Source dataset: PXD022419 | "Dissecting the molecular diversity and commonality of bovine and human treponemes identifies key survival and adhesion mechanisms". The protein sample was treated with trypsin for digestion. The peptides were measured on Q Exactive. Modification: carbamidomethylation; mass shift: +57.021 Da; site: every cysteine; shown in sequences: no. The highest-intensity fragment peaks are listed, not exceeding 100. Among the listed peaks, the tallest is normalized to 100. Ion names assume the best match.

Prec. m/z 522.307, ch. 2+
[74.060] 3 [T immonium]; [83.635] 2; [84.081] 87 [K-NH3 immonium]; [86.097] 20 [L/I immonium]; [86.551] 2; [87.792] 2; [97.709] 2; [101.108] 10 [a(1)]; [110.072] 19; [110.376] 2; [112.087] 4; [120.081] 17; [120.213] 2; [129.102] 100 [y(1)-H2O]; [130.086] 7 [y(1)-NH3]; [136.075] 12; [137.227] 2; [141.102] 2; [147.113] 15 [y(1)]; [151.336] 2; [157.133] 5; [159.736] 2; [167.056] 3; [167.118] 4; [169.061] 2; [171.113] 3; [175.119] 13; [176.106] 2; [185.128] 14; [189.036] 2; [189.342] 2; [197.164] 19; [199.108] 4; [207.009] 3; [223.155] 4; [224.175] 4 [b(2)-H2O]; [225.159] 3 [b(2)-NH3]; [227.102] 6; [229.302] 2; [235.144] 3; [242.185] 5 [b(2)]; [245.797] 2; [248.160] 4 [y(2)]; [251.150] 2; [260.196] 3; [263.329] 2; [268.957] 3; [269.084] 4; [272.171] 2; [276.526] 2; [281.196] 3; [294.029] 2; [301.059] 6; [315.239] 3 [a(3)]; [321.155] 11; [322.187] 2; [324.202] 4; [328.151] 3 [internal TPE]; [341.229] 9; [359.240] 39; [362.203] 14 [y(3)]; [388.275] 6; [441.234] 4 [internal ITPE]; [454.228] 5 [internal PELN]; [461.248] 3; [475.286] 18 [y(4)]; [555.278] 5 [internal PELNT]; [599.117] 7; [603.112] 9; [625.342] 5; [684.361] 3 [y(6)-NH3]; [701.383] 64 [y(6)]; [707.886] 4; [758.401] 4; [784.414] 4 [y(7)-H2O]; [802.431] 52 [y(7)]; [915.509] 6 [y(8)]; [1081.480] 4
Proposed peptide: KITPELNTK 99%
Modified residues: none
Calculated mass: 1042.6023 Da
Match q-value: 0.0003
Stretches of unproven order: P4-E5